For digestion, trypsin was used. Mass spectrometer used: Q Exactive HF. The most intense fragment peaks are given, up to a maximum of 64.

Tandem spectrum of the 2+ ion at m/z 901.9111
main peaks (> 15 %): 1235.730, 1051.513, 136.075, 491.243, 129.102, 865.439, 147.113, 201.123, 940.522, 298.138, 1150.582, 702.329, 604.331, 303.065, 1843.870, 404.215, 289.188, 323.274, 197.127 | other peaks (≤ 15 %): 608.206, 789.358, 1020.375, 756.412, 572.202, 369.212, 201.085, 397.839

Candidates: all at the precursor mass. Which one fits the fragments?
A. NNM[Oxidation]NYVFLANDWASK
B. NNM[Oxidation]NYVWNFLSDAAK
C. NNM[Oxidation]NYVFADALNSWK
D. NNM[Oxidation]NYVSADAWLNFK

NNM[Oxidation]NYVWNFLSDAAK, listed as B.

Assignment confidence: 99%
Fragment assignments: 129.10: y1-H2O | 136.08: immonium Y | 147.11: y1 | 201.12: y2-NH3 | 289.19: y3 | 404.22: y4 | 491.24: y5 | 604.33: y6 | 865.44: y8 | 1051.51: y9 | 1150.58: y10